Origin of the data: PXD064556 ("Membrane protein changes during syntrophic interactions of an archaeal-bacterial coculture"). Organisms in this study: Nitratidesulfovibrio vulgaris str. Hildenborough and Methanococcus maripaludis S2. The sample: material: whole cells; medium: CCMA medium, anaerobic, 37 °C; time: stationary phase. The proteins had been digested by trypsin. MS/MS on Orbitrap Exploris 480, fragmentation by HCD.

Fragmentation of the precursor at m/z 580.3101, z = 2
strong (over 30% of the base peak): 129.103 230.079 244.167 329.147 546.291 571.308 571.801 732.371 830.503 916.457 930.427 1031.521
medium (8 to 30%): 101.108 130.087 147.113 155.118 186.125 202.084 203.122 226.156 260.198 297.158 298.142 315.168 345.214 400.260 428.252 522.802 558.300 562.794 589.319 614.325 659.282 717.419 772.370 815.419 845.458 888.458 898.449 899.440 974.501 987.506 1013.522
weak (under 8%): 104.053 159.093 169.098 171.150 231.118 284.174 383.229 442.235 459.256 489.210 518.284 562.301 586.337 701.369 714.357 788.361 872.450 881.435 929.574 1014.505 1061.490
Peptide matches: {"KGEIWSNTPK": 0.99}
Molecular formula: C52H82N14O16
Calculated mass: 1158.6033 Da
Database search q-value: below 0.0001
Protein's organism: Nitratidesulfovibrio vulgaris
Residues whose order the peaks leave open: none
Ions assigned: a1 101.108; y1-H2O 129.103; y1-NH3 130.087; y1 147.113; imm(W) 159.093; b2-NH3 169.098; b2 186.125; internal-SN 202.084; y2-H2O 226.156; y2 244.167; b3-H2O 297.158; b3-NH3 298.142; b3 315.168; y3 345.214; a4 400.260; b4 428.252; y4-NH3 442.235; y4 459.256; internal-WSNT 489.210; y5 546.291; prec-H2O(2+) 571.308; prec-NH3(2+) 571.801; b6 701.369; y6-H2O 714.357; y6 732.371; y7 845.458; a8 888.458; b8-H2O 898.449; b8-NH3 899.440; b8 916.457; y8 974.501; y9-NH3 1014.505; y9 1031.521